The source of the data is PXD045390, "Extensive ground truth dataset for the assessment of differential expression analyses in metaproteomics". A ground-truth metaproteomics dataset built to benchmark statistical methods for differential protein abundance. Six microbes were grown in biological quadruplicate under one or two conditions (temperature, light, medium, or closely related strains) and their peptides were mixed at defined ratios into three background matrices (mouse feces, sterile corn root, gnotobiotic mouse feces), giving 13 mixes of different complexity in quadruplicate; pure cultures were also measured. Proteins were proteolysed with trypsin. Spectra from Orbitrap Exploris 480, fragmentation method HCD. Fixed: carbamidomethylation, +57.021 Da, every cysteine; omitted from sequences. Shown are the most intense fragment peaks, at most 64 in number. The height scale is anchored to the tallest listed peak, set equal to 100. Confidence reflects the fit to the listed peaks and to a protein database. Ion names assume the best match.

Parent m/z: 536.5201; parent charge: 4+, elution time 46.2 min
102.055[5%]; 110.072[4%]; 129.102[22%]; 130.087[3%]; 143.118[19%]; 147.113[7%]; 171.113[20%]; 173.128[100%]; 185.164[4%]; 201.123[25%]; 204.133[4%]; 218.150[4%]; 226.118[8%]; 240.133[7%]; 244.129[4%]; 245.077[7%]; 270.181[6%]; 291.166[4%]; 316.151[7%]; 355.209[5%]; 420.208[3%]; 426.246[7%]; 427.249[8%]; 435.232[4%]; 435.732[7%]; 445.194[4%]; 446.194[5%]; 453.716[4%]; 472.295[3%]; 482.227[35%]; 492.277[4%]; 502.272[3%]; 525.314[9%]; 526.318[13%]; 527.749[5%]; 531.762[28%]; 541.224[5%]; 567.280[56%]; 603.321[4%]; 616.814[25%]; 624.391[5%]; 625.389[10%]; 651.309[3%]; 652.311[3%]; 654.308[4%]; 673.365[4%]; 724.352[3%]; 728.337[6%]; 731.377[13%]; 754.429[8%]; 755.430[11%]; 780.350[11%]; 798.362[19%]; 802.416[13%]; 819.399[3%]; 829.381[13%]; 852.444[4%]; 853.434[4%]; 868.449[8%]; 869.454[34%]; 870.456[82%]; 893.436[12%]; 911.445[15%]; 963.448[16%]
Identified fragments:
| m/z | ion |
|---|---|
| 147.113 | y1 |
| 204.133 | y2 |
| 291.166 | y3 |
| 420.208 | y4 |
| 819.399 | y8 |
| 453.716 | y9++ |
| 963.448 | y10 |
| 482.227 | y10++ |
| 531.762 | y11++ |
| 567.280 | y12++ |
| 616.814 | y13++ |
| 798.362 | b7 |
| 911.445 | b8 |
| 129.102 | y1-H2O |
| 130.087 | y1-NH3 |
| 240.133 | b2-H2O |
| 651.309 | b6-H2O |
| 780.350 | b7-H2O |
| 893.436 | b8-H2O |
| 853.434 | b17-H2O++ |
| 102.055 | a1 |
| 226.118 | int VGS-H2O |
| 244.129 | int VGS |
| 541.224 | int PQEGE |
| 654.308 | int PQEGEI |
Peptide call: EKPQEGEIVAVGSGARDESGK (secure, 99%)
Modified residues: none
Formula: C88H147N27O35
Calculated mass: 2142.0553 Da
Cleavages seen: 11 of 20
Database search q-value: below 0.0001
Species: Rhizobium leguminosarum
Residues the ladder does not order: E1-E7, G14-D17
Probable co-eluting peptide: VAVAGATGNVGR, 2+, precursor 536.30. Ions: b2 171.113, b3 270.181, y5 502.272, y6 603.321, y8 731.377, y9 802.416